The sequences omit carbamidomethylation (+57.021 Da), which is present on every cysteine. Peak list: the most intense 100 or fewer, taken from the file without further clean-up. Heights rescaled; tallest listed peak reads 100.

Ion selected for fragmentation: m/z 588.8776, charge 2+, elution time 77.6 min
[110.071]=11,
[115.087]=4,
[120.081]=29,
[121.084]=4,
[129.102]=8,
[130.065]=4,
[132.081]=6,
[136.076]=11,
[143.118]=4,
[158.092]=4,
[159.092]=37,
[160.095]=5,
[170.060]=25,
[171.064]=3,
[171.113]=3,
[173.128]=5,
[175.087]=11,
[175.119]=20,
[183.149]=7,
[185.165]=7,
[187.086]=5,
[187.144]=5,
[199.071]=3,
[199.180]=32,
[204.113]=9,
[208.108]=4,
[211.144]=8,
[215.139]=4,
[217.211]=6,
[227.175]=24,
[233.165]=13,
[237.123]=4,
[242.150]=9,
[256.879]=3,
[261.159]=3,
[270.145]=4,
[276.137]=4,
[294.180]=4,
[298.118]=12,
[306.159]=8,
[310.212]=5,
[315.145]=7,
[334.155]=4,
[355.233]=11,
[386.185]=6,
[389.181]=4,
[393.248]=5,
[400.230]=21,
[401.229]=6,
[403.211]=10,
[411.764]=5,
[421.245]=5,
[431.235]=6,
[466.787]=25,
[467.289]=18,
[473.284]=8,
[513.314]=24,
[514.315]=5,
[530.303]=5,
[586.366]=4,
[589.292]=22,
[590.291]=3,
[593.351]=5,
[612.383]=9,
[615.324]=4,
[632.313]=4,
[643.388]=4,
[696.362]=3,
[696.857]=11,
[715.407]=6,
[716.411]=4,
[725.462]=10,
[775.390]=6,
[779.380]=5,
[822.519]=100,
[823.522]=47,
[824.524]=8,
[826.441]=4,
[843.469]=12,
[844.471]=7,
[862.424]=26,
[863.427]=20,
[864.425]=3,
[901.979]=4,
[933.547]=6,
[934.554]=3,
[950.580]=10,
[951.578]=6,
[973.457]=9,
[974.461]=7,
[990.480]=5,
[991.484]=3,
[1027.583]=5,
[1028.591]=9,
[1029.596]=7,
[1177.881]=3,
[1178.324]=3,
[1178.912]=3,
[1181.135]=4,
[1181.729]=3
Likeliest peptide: ILQPLVLGPAR - 0.99
Calculated mass: 1175.7390 Da
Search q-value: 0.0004
Neutral mass: 1175.741 Da
Residues the ladder does not order: G8-A10
Explained peaks:
* 175.119 = y1 +R
* 400.230 = y4 +GPA
* 513.314 = y5 +L
* 612.383 = y6 +V
* 725.462 = y7 +L
* 822.519 = y8 +P
* 411.764 = y8 2+
* 950.580 = y9 +Q
* 227.175 = b2 +IL
* 355.233 = b3 +Q
* 158.092 = y1-NH3
* 933.547 = y9-NH3
* 199.180 = a2
* 310.212 = internal PLV
* 514.315 = y5 iso1
* 823.522 = y8 iso1
* 824.524 = y8 iso2
* 934.554 = y9-NH3 iso1
* 951.578 = y9 iso1
Probable second peptide in the scan: WQSSVWPMR (2+, m/z 588.78): y2 306.159, b2 315.145, y3 403.211, y4 589.292, y6 775.390, y7 862.424, y8 990.480

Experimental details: Sample from Phaffia rhodozyma. Sample conditions: strain: CBS 6938; material: cells; time: 12 h culture; extract: K-ε-GG ubiquitin remnant peptide enrichment. Proteins were digested with trypsin. Instrument and fragmentation method: Q Exactive HF-X, HCD.